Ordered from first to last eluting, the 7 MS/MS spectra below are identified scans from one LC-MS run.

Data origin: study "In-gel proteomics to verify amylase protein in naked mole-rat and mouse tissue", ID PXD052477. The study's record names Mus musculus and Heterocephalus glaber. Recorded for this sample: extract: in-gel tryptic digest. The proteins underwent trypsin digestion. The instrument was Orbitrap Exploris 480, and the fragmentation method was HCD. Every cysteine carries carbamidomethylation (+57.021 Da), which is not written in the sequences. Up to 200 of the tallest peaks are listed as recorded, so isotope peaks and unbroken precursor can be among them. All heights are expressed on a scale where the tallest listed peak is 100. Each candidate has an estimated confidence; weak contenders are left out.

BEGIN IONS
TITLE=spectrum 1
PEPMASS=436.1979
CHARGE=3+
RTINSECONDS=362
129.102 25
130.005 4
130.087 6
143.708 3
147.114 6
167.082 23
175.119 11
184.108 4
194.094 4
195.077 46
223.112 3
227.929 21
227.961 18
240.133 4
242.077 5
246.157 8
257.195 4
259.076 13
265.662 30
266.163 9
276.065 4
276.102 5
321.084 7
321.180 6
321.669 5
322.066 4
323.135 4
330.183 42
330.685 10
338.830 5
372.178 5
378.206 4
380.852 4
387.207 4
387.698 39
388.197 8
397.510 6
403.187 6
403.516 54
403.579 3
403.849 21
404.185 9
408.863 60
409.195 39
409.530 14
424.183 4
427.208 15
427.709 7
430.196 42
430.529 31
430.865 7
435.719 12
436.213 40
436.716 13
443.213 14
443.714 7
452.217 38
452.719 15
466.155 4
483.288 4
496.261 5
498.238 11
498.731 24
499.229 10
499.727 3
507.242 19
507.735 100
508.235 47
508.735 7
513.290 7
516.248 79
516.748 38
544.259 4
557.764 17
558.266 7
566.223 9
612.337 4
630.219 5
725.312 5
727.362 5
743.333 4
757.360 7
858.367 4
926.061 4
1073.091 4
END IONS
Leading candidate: QM(ox)QEDEQRAR (99%)
PTMs: oxidation on M2 | Molecular formula: C49H83N19O21S | Explained intensity: 50%
Peaks accounted for:
y(8)-NH3(2+): 507.735
y(8)(2+): 516.248
y(8)-NH3(2+)+i: 508.235
y(5)(2+): 330.183
precursor-H2O(3+): 430.196
y(6)(2+): 387.698
y(8)(2+)+i: 516.748
y(7)(2+): 452.217
precursor-H2O(3+)+i: 430.529
y(4)(2+): 265.662
y(8)-H2O(2+): 507.242
y(7)(2+)+i: 452.719
y(7)-H2O(2+): 443.213
b(2)-NH3: 259.076
y(1): 175.119
y(5)(2+)+i: 330.685
y(4)(2+)+i: 266.163
y(6)(2+)+i: 388.197
y(2): 246.157
y(6)-NH3: 757.360
y(4)-NH3: 513.290
y(8)-NH3(2+)+2i: 508.735
y(7)-H2O(2+)+i: 443.714
precursor-H2O(3+)+2i: 430.865
y(5)-H2O(2+): 321.180
y(5)-NH3(2+): 321.669
b(2): 276.102
b(5)-H2O: 630.219

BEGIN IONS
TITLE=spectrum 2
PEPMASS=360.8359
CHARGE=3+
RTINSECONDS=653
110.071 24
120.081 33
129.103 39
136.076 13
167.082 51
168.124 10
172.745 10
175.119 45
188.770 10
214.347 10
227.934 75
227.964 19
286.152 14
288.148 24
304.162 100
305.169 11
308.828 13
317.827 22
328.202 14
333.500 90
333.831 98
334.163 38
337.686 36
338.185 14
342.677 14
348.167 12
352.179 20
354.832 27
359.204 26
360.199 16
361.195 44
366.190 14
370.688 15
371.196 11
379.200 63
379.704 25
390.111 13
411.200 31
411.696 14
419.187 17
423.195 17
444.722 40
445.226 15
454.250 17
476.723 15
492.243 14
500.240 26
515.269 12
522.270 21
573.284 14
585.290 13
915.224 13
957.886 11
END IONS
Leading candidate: QMM(ox)VRDER (98%)
PTMs: oxidation on M3 | Molecular formula: C41H73N15O15S2 | Explained intensity: 34%
Peaks accounted for:
y(2): 304.162
y(6)-CH4SO(2+): 379.200
y(1): 175.119
y(7)-CH4SO(2+): 444.722
y(5)(2+): 337.686
y(6)(2+): 411.200
precursor-H2O(3+): 354.832
y(6)-CH4SO(2+)+i: 379.704
y(4)(2+): 288.148
y(3): 419.187
y(7)(2+): 476.723
y(7)-CH4SO(2+)+i: 445.226
y(5)(2+)+i: 338.185
y(2)-H2O: 286.152
b(3)-NH3: 390.111

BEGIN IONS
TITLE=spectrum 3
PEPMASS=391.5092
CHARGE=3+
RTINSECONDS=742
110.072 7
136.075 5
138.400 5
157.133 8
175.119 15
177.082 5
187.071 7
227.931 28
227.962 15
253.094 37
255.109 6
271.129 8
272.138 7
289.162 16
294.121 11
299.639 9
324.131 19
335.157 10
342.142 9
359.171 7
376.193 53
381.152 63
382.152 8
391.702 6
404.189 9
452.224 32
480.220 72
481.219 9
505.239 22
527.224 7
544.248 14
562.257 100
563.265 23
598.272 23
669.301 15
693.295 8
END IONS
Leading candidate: DHAGVMGESNR (99%)
PTMs: none | Molecular formula: C45H73N17O18S | Explained intensity: 74%
Peaks accounted for:
y(5): 562.257
b(5): 480.220
b(4): 381.152
y(3): 376.193
b(2): 253.094
a(5): 452.224
y(5)+i: 563.265
y(4): 505.239
b(3): 324.131
y(2): 289.162
y(1): 175.119
y(5)-H2O: 544.248
b(5)+i: 481.219
b(4)+i: 382.152
y(6): 693.295
int(GE): 187.071
immonium H: 110.072
y(2)-NH3: 272.138
y(3)-NH3: 359.171

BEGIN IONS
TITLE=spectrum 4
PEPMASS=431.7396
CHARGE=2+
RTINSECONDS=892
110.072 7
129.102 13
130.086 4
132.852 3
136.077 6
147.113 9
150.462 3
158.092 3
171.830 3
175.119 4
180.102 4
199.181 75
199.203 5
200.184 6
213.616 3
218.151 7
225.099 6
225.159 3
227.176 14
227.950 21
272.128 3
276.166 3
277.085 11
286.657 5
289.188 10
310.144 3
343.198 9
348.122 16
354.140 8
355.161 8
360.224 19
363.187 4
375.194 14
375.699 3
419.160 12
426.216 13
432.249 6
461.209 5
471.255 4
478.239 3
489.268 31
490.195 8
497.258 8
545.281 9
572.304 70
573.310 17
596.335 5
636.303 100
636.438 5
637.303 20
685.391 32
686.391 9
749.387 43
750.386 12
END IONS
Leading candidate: IIM(ox)EAAAK (99%)
PTMs: oxidation on M3 | Molecular formula: C37H67N9O12S | Explained intensity: 78%
Peaks accounted for:
y(6): 636.303
a(2): 199.181
y(6)-CH4SO: 572.304
y(7): 749.387
y(7)-CH4SO: 685.391
y(5): 489.268
y(6)+i: 637.303
y(4): 360.224
y(6)-CH4SO+i: 573.310
int(M(ox)EA): 348.122
b(2): 227.176
y(7)(2+): 375.194
y(1)-H2O: 129.102
int(M(ox)EAA): 419.160
y(7)+i: 750.386
int(M(ox)E): 277.085
y(3): 289.188
y(7)-CH4SO+i: 686.391
y(1): 147.113
y(4)-NH3: 343.198
y(2): 218.151
a(2)+i: 200.184
int(IM(ox)EA): 461.209
y(1)-NH3: 130.086
y(5)-H2O: 471.255
y(7)(2+)+i: 375.699
y(6)-NH3(2+): 310.144

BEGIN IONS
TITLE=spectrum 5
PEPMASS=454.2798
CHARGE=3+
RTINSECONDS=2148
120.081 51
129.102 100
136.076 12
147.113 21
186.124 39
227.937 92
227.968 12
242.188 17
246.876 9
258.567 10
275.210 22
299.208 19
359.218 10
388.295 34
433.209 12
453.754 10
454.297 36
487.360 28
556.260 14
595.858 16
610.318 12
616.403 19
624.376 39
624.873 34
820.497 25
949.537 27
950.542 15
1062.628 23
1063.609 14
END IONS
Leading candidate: IGKIEGFEVLKK (99%)
PTMs: none | Molecular formula: C64H109N15O17 | Explained intensity: 70% | Organism: Heterocephalus glaber
Peaks accounted for:
y(1)-H2O: 129.102
immonium F: 120.081
int(GK): 186.124
y(11)(2+): 624.376
y(11)(2+)+i: 624.873
y(3): 388.295
y(4): 487.360
y(8): 949.537
y(7): 820.497
y(9): 1062.628
y(2): 275.210
y(1): 147.113
b(3): 299.208
y(5): 616.403
int(KI): 242.188
y(10)(2+): 595.858
y(8)+i: 950.542
int(GFEV): 433.209

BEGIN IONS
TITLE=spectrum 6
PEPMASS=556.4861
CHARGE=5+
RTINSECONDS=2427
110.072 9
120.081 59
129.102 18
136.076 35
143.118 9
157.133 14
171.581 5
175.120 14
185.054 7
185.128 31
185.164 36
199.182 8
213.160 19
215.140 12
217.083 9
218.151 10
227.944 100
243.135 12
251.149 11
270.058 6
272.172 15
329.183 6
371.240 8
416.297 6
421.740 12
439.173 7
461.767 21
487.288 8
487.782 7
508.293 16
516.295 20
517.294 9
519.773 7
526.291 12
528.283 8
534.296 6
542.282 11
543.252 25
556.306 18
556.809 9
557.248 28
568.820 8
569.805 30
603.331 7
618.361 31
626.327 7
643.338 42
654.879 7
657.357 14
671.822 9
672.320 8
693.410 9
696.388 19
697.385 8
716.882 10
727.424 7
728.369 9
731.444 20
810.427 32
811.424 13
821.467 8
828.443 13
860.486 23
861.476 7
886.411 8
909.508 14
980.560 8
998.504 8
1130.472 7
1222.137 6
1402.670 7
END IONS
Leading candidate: HLSVKEGQGFVSEDEYLEISDIKR (90%)
PTMs: none | Molecular formula: C122H192N32O42 | Explained intensity: 23%
Peaks accounted for:
immonium F: 120.081
immonium Y: 136.076
y(5): 618.361
y(7): 860.486
y(6): 731.444
y(1): 175.120
y(7)-H2O(2+): 421.740
b(2): 251.149
b(10)(2+): 542.282
immonium H: 110.072
y(9)(2+): 568.820
y(8)(2+): 487.288
b(12)-H2O(2+): 626.327
y(3): 416.297

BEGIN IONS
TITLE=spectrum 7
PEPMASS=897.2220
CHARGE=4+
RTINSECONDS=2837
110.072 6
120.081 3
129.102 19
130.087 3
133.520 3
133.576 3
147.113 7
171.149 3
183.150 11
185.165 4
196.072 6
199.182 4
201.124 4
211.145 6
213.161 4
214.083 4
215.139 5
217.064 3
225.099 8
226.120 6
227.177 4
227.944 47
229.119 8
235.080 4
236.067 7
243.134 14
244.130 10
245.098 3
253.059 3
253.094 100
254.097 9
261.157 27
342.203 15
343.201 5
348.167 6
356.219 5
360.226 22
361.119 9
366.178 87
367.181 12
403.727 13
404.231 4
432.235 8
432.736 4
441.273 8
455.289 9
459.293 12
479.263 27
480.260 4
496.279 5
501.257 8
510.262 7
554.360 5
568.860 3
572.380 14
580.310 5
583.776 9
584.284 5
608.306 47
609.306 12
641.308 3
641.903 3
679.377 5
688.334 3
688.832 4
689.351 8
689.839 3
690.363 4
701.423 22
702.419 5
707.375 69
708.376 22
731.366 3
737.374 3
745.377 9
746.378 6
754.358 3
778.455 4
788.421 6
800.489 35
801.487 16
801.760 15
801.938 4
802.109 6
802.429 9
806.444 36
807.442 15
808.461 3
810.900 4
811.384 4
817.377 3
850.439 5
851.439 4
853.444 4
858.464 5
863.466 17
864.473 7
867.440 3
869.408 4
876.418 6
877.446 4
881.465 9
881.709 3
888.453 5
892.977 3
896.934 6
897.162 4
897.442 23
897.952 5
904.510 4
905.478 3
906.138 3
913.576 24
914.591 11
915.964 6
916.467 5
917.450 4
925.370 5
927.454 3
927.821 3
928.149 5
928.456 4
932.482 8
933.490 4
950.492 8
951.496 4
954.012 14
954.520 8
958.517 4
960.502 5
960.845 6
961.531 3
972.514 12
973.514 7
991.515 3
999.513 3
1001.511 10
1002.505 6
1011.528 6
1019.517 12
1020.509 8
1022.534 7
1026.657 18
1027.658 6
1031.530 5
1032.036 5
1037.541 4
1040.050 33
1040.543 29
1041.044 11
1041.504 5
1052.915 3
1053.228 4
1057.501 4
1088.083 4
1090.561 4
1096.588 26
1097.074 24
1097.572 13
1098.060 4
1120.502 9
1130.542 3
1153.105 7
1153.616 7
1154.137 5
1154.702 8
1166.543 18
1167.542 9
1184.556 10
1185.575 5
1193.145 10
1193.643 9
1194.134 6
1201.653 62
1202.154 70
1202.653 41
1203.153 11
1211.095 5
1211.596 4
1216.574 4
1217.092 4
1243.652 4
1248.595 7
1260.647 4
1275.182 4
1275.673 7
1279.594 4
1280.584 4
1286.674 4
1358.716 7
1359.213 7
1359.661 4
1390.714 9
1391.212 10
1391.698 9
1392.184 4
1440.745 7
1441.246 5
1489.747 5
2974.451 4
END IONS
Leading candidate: DHIIEVVGSSM(ox)PLIGDHQDEDKQLIVELVVNK (99%)
PTMs: oxidation on M11 | Molecular formula: C156H257N41O53S | Explained intensity: 69%
Peaks accounted for:
b(2): 253.094
b(3): 366.178
y(21)(2+)+i: 1202.154
b(6): 707.375
y(21)(2+): 1201.653
b(5): 608.306
y(21)(2+)+2i: 1202.653
b(7): 806.444
y(7): 800.489
y(18)(2+): 1040.050
y(18)(2+)+i: 1040.543
b(4): 479.263
y(2): 261.157
y(19)(2+): 1096.588
y(8): 913.576
b(6)+i: 708.376
y(6): 701.423
y(3): 360.226
y(1)-H2O: 129.102
y(9): 1026.657
b(11)-H2O: 1166.543
b(8): 863.466
y(7)+i: 801.487
int(IEV): 342.203
b(7)+i: 807.442
int(IE): 243.134
y(5): 572.380
y(16)(2+): 954.012
b(7)(2+): 403.727
y(4): 459.293
b(5)+i: 609.306
b(3)+i: 367.181
b(10)-H2O: 1019.517
y(18)(2+)+2i: 1041.044
y(21)(2+)+3i: 1203.153
int(PL-CO): 183.150
y(25)(2+)+i: 1391.212
b(11): 1184.556
y(2)-NH3: 244.130
y(21)-NH3(2+): 1193.145
b(11)-H2O+i: 1167.542
y(21)-NH3(2+)+i: 1193.643
y(25)(2+): 1390.714
b(2)+i: 254.097
b(11)-H2O(2+): 583.776
int(IIEV): 455.289
a(2): 225.099
b(9): 950.492
b(8)(2+): 432.235
y(16)(2+)+i: 954.520
int(IEVV): 441.273
b(9)-H2O: 932.482
int(EV): 229.119
b(8)+i: 864.473
b(10)-H2O(2+): 510.262
y(1): 147.113
y(25)-CH4SO(2+): 1358.716
y(25)-CH4SO(2+)+i: 1359.213
y(22)(2+)+i: 1275.673
b(3)-H2O: 348.167
int(PL): 211.145
immonium H: 110.072
y(9)+i: 1027.658
y(17)(2+): 1011.528
int(IIE): 356.219
int(PLIGD): 496.279
y(18)-NH3(2+)+i: 1032.036
y(3)-NH3: 343.201
y(18)-NH3(2+): 1031.530
int(IE-CO): 215.139
y(26)(3+): 960.502
y(22)(3+): 850.439
a(5): 580.310
a(6): 679.377
int(EV-CO): 201.124
int(IV-CO): 185.165
int(II-CO): 199.182
y(22)(2+): 1275.182
b(22)(2+): 1216.574
b(2)-H2O: 235.080
b(22)(3+): 811.384
y(19)-NH3(2+): 1088.083
int(II): 227.177
int(IV): 213.161
b(9)-H2O+i: 933.490
b(9)+i: 951.496
b(8)(2+)+i: 432.736
b(10): 1037.541
b(7)(2+)+i: 404.231
b(12)(2+): 641.308
y(10)-H2O(2+): 568.860
y(11)(2+): 641.903
y(1)-NH3: 130.087
int(M(ox)P): 245.098